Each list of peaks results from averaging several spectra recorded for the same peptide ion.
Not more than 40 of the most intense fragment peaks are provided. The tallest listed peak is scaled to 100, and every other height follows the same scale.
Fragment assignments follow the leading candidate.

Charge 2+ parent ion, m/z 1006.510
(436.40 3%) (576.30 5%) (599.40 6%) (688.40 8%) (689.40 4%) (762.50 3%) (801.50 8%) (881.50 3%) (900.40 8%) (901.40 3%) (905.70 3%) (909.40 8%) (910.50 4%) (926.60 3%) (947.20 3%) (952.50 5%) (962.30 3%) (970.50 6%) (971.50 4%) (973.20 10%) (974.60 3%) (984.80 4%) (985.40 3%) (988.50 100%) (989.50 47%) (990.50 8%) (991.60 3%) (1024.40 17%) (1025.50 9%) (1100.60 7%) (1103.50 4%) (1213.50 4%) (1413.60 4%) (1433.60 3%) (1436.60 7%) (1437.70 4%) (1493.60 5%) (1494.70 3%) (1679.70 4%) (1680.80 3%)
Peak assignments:
mz,ion
576.30,y5
599.40,b5
762.50,b6
881.50,a7
909.40,b7
910.50,b7 isotope
970.50,y9-H2O
988.50,y9
989.50,y9 isotope
1024.40,b8
1025.50,b8 isotope
1413.60,y12
1436.60,b12
1437.70,b12 isotope
1493.60,b13
1494.70,b13 isotope
1679.70,b14
1680.80,b14 isotope
Potential peptides:
#1 ALREEYFDPTTLGWSVK: confident
Mods: none
Formula: C93H138N22O28
Theoretical neutral mass: 2011.0051 Da
Share of listed intensity explained: 70%
Protein: Apolipoprotein B (APOB, P11682)
Taxon: Gallus gallus

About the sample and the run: Organism: Gallus gallus. The fragments were produced by CID. The fragment scans are low resolution (about ±0.5 m/z).